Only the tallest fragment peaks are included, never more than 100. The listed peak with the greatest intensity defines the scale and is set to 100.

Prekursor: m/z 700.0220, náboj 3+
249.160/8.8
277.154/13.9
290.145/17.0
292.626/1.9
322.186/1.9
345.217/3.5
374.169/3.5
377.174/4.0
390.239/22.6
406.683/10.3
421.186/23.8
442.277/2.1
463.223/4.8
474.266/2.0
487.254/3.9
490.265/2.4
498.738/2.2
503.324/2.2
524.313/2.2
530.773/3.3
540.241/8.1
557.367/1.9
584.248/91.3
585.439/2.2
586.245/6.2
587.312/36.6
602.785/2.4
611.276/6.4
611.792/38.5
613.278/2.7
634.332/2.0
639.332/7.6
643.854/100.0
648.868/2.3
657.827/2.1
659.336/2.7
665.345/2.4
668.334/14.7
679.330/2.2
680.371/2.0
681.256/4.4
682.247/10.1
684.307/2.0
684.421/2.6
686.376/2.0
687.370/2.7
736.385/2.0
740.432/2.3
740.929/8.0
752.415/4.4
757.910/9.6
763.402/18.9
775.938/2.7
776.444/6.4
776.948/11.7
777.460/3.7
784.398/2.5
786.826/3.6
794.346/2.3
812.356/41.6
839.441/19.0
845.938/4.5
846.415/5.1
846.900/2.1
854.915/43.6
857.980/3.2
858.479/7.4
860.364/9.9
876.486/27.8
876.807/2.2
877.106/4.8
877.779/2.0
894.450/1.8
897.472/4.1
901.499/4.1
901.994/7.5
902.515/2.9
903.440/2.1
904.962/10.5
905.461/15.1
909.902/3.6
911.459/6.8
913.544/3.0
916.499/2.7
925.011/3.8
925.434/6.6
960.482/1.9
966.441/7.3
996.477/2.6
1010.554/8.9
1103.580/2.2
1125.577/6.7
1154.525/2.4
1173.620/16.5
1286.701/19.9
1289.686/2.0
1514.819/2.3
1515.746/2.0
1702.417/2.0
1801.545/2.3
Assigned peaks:
- y2, 290.145
- y3, 421.186
- y4, 584.248
- y4²⁺, 292.626
- y6, 812.356
- y6²⁺, 406.683
- y7, 925.434
- y7²⁺, 463.223
- y8, 996.477
- y8²⁺, 498.738
- y10²⁺, 611.792
- y11²⁺, 668.334
- y14²⁺, 854.915
- y15²⁺, 911.459
- b2, 277.154
- b3, 390.239
- b6, 763.402
- b7, 876.486
- b10, 1173.620
- b11, 1286.701
- b13, 1514.819
- y5-NH3, 682.247
- y6-H2O, 794.346
- y10-H2O²⁺, 602.785
- b7-H2O, 858.479
- a2, 249.160
- int PFQ[+0.9840], 374.169
- int IPFQ[+0.9840], 487.254
- int PEALLD, 639.332
ID: YLIPFQ[+0.9840]LPEALLDYMDR (98%)
PTMs: deamidation on Q6
Precursor error: -2.4 ppm
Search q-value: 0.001
Measured neutral mass: 2097.044 Da

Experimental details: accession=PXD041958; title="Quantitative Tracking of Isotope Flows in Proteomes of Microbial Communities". Experimental condition: organism: acid mine drainage microbial community; material: biofilm; time: time point 0; setting: laboratory bioreactor, 40 °C, aerobic. Digest: trypsin. The spectra come from LTQ Orbitrap Velos, and fragmentation was by CID.